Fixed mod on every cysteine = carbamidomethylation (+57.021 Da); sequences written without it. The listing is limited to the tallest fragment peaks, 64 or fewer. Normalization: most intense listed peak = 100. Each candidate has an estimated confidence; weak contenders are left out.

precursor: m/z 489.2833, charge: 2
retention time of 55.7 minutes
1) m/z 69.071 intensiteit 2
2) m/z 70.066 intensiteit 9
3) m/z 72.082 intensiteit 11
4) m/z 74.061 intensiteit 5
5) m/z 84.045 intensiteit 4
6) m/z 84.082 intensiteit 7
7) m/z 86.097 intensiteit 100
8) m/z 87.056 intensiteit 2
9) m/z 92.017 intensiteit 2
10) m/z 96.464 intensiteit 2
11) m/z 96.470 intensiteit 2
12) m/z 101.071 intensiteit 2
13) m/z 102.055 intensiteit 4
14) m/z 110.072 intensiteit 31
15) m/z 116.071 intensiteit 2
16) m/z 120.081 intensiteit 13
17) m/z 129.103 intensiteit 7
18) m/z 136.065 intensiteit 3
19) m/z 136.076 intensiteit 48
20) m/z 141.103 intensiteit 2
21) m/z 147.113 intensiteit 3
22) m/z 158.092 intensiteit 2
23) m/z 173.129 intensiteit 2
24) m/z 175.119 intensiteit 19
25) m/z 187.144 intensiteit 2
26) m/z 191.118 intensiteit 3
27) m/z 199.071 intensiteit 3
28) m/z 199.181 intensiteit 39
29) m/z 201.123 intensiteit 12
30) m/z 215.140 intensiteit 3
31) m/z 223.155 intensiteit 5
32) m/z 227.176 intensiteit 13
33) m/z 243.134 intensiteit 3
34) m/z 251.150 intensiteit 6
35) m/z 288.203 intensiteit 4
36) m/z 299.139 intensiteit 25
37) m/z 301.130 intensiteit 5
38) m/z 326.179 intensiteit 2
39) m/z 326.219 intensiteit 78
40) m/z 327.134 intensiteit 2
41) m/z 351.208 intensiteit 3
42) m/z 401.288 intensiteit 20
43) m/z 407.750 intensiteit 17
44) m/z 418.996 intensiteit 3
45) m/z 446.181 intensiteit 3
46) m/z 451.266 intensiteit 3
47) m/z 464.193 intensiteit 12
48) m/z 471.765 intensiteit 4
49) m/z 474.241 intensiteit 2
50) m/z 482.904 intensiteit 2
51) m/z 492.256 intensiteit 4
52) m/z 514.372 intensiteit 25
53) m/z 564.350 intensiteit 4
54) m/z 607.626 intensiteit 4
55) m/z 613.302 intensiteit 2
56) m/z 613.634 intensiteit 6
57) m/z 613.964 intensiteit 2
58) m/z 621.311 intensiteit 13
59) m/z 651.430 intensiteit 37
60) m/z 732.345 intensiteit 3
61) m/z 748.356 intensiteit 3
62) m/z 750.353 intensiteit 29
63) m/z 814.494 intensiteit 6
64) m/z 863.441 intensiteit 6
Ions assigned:
175.119  y1+
288.203  y2+
401.288  y3+
514.372  y4+
651.430  y5+
326.219  y5++
814.494  y6+
407.750  y6++
327.134  b2+
464.193  b3+
158.092  y1-NH3+
446.181  b3-H2O+
299.139  a2+
223.155  internal HI-CO
251.150  internal HI
301.130  internal YH
86.097  L/I immonium
110.072  H immonium
136.076  Y immonium
Sequence: YYHILIR
Estimated confidence: very strong, 99%
Theoretical neutral mass: 976.5494 Da; Mass error: +2.7 ppm; Share of listed intensity explained: 63%; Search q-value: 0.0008; Source protein: Cey-2 (WBGene00104191, A0A454XJL1); Location: 142-148; Species: Pristionchus pacificus; Residues whose order the peaks leave open: none
Apparently also in the isolation window: LLEFNQGR (2+), giving b2+ 227.176, y4+ 474.241, y5+ 621.311, y6+ 750.353, y7+ 863.441

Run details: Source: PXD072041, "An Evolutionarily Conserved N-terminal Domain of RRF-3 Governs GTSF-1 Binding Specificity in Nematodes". Species listed for the study: Caenorhabditis briggsae and Pristionchus pacificus. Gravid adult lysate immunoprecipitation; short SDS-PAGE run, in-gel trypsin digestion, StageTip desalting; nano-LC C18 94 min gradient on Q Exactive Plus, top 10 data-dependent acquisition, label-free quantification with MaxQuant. Experimental condition: material: whole animals (gravid adults); genotype: wild type; treatment: IgG control (rabbit IgG); time: adult; extract: immunoprecipitation. The peptides result from digestion with trypsin. Spectra from Q Exactive Plus, fragmentation method HCD.